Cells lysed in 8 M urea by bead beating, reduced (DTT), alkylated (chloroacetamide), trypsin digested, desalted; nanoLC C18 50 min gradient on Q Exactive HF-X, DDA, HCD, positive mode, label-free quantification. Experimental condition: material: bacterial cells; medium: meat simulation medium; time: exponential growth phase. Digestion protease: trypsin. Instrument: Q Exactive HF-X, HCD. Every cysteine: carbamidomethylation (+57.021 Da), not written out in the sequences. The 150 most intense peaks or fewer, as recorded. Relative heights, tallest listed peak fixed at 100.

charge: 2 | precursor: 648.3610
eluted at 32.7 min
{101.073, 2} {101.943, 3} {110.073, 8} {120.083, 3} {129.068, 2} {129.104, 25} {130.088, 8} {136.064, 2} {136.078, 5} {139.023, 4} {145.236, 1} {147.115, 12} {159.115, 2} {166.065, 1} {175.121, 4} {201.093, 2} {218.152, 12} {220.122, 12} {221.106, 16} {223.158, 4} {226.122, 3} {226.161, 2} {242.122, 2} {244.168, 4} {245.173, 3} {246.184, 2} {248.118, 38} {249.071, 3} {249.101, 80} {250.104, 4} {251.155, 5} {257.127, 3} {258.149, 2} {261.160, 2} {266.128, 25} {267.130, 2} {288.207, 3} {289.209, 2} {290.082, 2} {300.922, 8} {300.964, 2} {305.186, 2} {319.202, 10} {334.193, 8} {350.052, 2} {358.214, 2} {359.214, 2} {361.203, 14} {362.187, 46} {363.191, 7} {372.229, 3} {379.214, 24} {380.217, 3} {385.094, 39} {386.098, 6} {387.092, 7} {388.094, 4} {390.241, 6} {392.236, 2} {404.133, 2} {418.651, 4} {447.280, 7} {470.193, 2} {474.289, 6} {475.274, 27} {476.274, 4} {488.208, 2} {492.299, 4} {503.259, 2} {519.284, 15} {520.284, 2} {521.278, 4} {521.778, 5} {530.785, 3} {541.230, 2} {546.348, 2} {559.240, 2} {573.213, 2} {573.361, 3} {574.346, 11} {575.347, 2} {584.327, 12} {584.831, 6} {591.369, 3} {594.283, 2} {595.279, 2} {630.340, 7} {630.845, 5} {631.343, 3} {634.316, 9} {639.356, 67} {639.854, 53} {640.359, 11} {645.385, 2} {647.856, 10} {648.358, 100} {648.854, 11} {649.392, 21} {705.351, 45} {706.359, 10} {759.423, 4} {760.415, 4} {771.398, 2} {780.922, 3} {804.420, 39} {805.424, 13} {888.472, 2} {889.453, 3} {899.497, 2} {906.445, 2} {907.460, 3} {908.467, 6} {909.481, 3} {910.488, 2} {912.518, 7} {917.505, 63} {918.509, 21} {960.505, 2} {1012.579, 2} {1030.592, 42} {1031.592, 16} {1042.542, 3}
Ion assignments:
y1 +K	147.12
y2 +A	218.15
y3 +T	319.20
y4 +A	390.24
y5 +E	519.28
y6 +D	634.32
y7 +A	705.35
y8 +V	804.42
y9 +L	917.51
y10 +I	1030.59
y11^2 +H	584.33
b2 +QH	266.13
b3 +I	379.21
b4 +L	492.30
b5 +V	591.37
y1-H2O	129.10
y1-NH3	130.09
y4-H2O	372.23
y9-H2O	899.50
y10-H2O	1012.58
b2-H2O	248.12
b2-NH3	249.10
b3-H2O	361.20
b3-NH3	362.19
b4-H2O	474.29
b4-NH3	475.27
b5-H2O	573.36
b5-NH3	574.35
b6-NH3	645.39
b7-H2O	759.42
b7-NH3	760.42
b8-H2O	888.47
b8-NH3	889.45
b10-H2O^2	530.79
a1	101.07
parent-H2O^2	639.36
parent^2	648.36
int(HI-CO)	223.16
int(HI)	251.16
imm H	110.07
b2-NH3 isotope	250.10
b2 isotope	267.13
b3-NH3 isotope	363.19
b3 isotope	380.22
b4-NH3 isotope	476.27
y5 isotope	520.28
b5-NH3 isotope	575.35
y11^2 isotope	584.83
parent-H2O^2 isotope	639.85
parent-H2O^2 2nd isotope	640.36
parent^2 isotope	648.85
y7 isotope	706.36
y8 isotope	805.42
y9 isotope	918.51
y10 isotope	1031.59
Likeliest peptide: QHILVADEATAK
How sure: near certain, 99%
Modifications: none
Elemental formula: C56H94N16O19
Explained intensity: 76%
Backbone bonds with an ion: 11 of 11
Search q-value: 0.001
Source protein: Foldase protein PrsA (prsA, A0AAW9K647)
Position in protein: 142-153
Organism: Carnobacterium maltaromaticum
Measured neutral mass: 1294.707 Da
Peptide ends: one end was not made by the enzyme
Order not fixed by the main ion series: none